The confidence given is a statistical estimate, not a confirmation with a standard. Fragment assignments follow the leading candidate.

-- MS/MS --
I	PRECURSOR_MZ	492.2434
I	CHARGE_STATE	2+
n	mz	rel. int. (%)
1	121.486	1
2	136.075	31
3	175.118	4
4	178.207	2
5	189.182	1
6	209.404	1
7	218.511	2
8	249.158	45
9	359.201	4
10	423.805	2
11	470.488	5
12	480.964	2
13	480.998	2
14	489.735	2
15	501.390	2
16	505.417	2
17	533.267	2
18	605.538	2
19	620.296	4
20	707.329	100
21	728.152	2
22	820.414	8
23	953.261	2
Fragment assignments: [(175.118, "y1+ +R"), (533.267, "y4+ +QTE"), (620.296, "y5+ +S"), (707.329, "y6+ +S"), (820.414, "y7+ +I"), (249.158, "a2+"), (136.075, "imm. Y")]
Best candidate: YISSQTER
Match confidence: 0.99
Chemical formula: C41H66N12O16; Calculated mass: 982.4720 Da; Intensity explained: 85%; Bonds covered: 5 of 7; Observed mass: 982.472 Da; Stretches of unproven order: Q5-E7

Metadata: The biological source of the sample is Arabidopsis thaliana. Experimental condition: strain: Col-0; extract: anti-YFP co-immunoprecipitate. The digesting enzyme was trypsin. The measurements were made on Q Exactive. Fragment m/z values are singly charged equivalents where a charge could be assigned, and as recorded otherwise.